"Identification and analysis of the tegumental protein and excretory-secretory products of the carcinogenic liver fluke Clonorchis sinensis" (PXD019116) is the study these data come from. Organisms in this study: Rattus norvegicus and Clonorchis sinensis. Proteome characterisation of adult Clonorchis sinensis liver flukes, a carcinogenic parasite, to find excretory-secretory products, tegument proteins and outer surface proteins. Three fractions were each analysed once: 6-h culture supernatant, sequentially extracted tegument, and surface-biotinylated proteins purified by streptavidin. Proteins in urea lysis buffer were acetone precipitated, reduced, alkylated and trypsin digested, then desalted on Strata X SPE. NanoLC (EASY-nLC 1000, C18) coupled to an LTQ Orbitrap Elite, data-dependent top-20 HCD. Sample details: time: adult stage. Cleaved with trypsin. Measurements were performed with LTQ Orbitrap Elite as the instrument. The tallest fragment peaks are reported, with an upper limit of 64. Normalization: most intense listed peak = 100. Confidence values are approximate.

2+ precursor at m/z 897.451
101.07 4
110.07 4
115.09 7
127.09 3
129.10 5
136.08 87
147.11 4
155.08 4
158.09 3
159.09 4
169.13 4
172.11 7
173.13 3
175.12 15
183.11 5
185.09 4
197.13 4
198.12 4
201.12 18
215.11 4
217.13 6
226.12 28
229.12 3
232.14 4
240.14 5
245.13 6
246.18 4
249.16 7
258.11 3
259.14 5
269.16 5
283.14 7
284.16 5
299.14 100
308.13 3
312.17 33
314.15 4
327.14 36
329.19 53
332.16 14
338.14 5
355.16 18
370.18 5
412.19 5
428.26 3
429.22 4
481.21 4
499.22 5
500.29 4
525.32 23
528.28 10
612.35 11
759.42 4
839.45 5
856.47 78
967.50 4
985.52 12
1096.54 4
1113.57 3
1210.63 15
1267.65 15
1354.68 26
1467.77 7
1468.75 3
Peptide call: YYISGPQEPFSPVPGR (prob. 99%)
Elemental formula: C84H120N20O24
Bond coverage: 14 of 15
Residues the ladder does not order: none
Peak assignments: 101.07 is immonium Q; 127.09 is internal GP-CO; 136.08 is immonium Y; 155.08 is internal GP; 158.09 is y1-NH3; 169.13 is internal PV-CO; 173.13 is internal IS-CO; 175.12 is y1; 183.11 is internal IS-H2O; 185.09 is internal SP; 197.13 is internal PV; 198.12 is internal PQ-CO; 201.12 is internal IS; 215.11 is y2-NH3; 217.13 is internal PF-CO; 226.12 is internal PQ; 232.14 is y2; 245.13 is internal PF; 258.11 is internal QE; 283.14 is internal GPQ; 284.16 is internal SPV; 299.14 is a2; 312.17 is y3-NH3; 314.15 is internal PFS-H2O; 327.14 is b2; 329.19 is y3; 332.16 is internal PFS; 355.16 is internal PQE; 370.18 is internal SGPQ; 412.19 is internal GPQE; 428.26 is y4; 429.22 is internal PFSP; 525.32 is y5; 528.28 is internal PFSPV; 612.35 is y6; 759.42 is y7; 839.45 is y8-NH3; 856.47 is y8; 967.50 is y9-H2O; 985.52 is y9; 1096.54 is y10-NH3; 1113.57 is y10; 1210.63 is y11; 1267.65 is y12; 1354.68 is y13; 1467.77 is y14